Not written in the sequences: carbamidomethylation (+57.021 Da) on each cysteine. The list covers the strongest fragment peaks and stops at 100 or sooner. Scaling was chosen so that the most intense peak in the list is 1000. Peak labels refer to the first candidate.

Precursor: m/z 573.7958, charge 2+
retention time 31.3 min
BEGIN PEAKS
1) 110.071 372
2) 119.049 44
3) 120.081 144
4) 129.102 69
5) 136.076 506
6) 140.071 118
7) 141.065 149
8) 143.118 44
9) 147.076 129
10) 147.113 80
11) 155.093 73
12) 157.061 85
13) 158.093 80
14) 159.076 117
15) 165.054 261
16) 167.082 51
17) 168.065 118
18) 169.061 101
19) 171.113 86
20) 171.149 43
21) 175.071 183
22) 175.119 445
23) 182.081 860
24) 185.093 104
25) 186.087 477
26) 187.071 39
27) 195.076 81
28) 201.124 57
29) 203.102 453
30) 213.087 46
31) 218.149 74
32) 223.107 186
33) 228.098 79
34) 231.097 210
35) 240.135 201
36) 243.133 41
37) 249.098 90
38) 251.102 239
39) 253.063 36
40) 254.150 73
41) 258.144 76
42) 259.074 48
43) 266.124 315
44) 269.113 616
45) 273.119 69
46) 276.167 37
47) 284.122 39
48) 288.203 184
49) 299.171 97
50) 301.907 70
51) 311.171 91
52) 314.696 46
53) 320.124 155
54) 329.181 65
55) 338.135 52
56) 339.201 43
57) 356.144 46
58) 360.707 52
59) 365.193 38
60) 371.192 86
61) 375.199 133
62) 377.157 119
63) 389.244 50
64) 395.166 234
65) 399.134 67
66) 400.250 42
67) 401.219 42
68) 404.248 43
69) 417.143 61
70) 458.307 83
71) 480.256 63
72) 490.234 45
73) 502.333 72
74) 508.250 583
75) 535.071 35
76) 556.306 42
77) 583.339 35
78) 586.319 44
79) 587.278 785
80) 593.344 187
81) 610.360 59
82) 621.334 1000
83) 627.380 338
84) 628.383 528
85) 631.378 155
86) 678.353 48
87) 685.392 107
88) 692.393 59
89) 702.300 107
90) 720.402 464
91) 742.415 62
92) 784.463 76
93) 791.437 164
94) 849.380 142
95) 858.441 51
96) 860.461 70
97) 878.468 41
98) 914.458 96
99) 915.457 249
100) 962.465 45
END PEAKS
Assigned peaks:
182.081: y1 +Y
269.113: y2 +S
356.144: y3 +S
266.124: b2 +HQ
395.166: b3 +E
508.250: b4 +L
621.334: b5 +I
311.171: b5++
720.402: b6 +V
360.707: b6++
791.437: b7 +A
878.468: b8 +S
251.102: y2-H2O
338.135: y3-H2O
249.098: b2-NH3
377.157: b3-H2O
860.461: b8-H2O
480.256: a4
240.135: VAS-H2O internal
258.144: VAS internal
371.192: QEL internal
110.071: immonium H
136.076: immonium Y
Ranked matches:
  HQELIVASSY | almost certain
Modifications: none; Monoisotopic mass: 1145.5717 Da; Mass error: +4.7 ppm; Bond coverage: 8 of 9; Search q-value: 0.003; Cleavage: one end was not made by the enzyme; Order taken from the database: H1-Q2

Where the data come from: The peptides come from proteins digested with trypsin. The peptide ions were fragmented by HCD; the mass spectrometer was Q Exactive.